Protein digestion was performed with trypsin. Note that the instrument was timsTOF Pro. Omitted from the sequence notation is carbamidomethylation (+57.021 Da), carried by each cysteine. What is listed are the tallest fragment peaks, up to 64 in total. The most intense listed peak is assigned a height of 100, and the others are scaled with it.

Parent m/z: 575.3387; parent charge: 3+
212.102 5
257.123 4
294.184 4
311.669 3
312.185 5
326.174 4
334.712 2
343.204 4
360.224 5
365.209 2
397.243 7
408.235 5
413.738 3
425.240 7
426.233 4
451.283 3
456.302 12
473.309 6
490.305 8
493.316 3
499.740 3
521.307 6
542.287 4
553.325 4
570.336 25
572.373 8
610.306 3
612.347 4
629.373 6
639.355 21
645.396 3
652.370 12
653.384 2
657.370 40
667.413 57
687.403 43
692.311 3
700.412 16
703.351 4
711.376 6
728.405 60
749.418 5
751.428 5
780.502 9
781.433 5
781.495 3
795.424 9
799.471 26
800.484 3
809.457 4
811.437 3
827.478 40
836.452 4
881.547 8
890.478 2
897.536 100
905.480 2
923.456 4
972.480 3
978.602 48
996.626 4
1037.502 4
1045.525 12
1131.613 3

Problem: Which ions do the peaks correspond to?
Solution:
897.536  y8
728.405  b7
978.602  y9-H2O
687.403  y6
657.370  b6
827.478  b8
570.336  b5
639.355  b6-H2O
700.412  a7
652.370  int(PIDVIN)
456.302  b4
572.373  y5
425.240  int(VPID)
629.373  a6
711.376  b7-NH3
473.309  y4
360.224  y3
996.626  y9
809.457  b8-H2O
326.174  int(PID)
343.204  y3-NH3
800.484  y7

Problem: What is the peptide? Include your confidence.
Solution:
1. RTVVNSAVPIDVINVK, probability 99%

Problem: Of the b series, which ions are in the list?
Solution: b4, b5, b6, b7 and b8.

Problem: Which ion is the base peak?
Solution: m/z 897.536: y8, the last 8 residues (PIDVINVK), charge 1+.